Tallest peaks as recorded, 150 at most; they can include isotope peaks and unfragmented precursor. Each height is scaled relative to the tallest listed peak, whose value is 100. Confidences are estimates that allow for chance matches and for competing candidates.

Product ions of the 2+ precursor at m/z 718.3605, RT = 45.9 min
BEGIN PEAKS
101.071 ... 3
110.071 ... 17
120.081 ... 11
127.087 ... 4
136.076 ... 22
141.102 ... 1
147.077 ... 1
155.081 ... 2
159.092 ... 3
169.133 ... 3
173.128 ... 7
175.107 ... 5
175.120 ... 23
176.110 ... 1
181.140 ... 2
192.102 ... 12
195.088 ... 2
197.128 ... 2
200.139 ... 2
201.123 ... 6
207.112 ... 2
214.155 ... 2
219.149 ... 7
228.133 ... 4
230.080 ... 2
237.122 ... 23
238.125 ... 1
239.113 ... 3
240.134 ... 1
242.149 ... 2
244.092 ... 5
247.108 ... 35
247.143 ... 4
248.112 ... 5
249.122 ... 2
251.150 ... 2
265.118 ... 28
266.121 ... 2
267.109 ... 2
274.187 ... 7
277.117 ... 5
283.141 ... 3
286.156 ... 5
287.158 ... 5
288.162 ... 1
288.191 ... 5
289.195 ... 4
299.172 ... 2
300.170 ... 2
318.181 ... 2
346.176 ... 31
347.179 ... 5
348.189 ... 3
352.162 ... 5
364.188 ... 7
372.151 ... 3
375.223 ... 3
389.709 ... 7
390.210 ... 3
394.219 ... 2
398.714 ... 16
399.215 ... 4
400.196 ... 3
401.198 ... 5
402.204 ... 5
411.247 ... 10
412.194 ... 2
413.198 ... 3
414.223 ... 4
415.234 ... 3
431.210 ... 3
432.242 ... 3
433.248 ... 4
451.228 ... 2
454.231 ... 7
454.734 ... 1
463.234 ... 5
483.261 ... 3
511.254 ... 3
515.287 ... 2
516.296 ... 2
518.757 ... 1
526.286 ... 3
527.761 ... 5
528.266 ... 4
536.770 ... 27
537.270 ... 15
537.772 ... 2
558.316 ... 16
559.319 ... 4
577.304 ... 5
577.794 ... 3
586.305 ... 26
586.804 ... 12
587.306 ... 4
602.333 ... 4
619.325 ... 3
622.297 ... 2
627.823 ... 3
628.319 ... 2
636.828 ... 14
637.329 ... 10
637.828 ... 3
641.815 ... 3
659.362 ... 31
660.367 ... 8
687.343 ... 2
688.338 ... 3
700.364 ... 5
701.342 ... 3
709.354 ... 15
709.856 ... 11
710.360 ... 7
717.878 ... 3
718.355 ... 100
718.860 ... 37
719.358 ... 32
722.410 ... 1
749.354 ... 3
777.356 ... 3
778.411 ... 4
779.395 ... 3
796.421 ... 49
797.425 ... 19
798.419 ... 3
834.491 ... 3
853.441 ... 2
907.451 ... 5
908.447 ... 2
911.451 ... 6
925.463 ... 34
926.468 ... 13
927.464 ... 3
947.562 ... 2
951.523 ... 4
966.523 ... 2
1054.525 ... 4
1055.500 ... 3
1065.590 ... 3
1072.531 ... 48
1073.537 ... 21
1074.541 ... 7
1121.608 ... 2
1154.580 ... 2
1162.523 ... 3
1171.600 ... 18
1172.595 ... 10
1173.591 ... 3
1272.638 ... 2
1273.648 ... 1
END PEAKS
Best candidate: YTVFEHTFHVR 99%
Modified residues: none
Calculated monoisotopic mass: 1434.7044 Da
Precursor mass error: +1.4 ppm
Explained intensity: 82%
Bonds covered: 10 of 10
Source protein: Glycine--tRNA ligase (GARS1, P41250)
Location: 586-596
Species: Homo sapiens
Order not shown by the fragments: none
Marked peaks:
m/z 110.071: Imm-H
m/z 120.081: Imm-F
m/z 136.076: Imm-Y
m/z 173.128: internal-TV-CO
m/z 175.120: y1+
m/z 201.123: internal-TV
m/z 219.149: internal-VF-CO
m/z 237.122: a2+
m/z 238.125: a2+ isotope
m/z 239.113: internal-HT
m/z 247.108: b2-H2O+
m/z 247.143: internal-VF
m/z 248.112: b2-H2O+ isotope
m/z 249.122: internal-TF
m/z 265.118: b2+
m/z 266.121: b2+ isotope
m/z 267.109: internal-EH
m/z 274.187: y2+
m/z 277.117: internal-FE
m/z 346.176: b3-H2O+
m/z 347.179: b3-H2O+ isotope
m/z 348.189: internal-TVF
m/z 364.188: b3+
m/z 389.709: y6-H2O++
m/z 390.210: y6-H2O++ isotope
m/z 394.219: y3-NH3+
m/z 398.714: y6++
m/z 399.215: y6++ isotope
m/z 411.247: y3+
m/z 454.231: y7-H2O++
m/z 454.734: y7-H2O++ isotope
m/z 463.234: y7++
m/z 483.261: a4+
m/z 511.254: b4+
m/z 527.761: y8-H2O++
m/z 528.266: y8-H2O++ isotope
m/z 536.770: y8++
m/z 537.270: y8++ isotope
m/z 537.772: y8++ 2nd isotope
m/z 558.316: y4+
m/z 559.319: y4+ isotope
m/z 577.304: y9-H2O++
m/z 577.794: y9-NH3++
m/z 586.305: y9++
m/z 586.804: y9++ isotope
m/z 587.306: y9++ 2nd isotope
m/z 627.823: y10-H2O++
m/z 628.319: y10-H2O++ isotope
m/z 636.828: y10++
m/z 637.329: y10++ isotope
m/z 637.828: y10++ 2nd isotope
m/z 659.362: y5+
m/z 660.367: y5+ isotope
m/z 709.354: precursor-H2O++
m/z 709.856: precursor-H2O++ isotope
m/z 710.360: precursor-H2O++ 2nd isotope
m/z 718.355: precursor++
m/z 718.860: precursor++ isotope
m/z 719.358: precursor++ 2nd isotope
m/z 777.356: b6+
m/z 778.411: y6-H2O+
m/z 779.395: y6-NH3+
m/z 796.421: y6+
m/z 797.425: y6+ isotope
m/z 907.451: y7-H2O+
m/z 908.447: y7-H2O+ isotope
m/z 925.463: y7+
m/z 926.468: y7+ isotope
m/z 927.464: y7+ 2nd isotope
m/z 1054.525: y8-H2O+
m/z 1055.500: y8-NH3+
m/z 1072.531: y8+
m/z 1073.537: y8+ isotope
m/z 1074.541: y8+ 2nd isotope
m/z 1154.580: y9-NH3+
m/z 1162.523: b9+
m/z 1171.600: y9+
m/z 1172.595: y9+ isotope
m/z 1173.591: y9+ 2nd isotope
m/z 1272.638: y10+
m/z 1273.648: y10+ isotope

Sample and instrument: The biological source of the sample is Homo sapiens. Experimental condition: strain: HCA2-hTert; material: primary fibroblasts; genotype: ATG5 knockout; treatment: heavy SILAC labeling (13C6 Arg, 13C6 Lys); time: 4 days of labeling; medium: SILAC MEM with 15% dialyzed FBS; setting: confluent quiescent culture; fraction: 5. Fragmentation was carried out by HCD.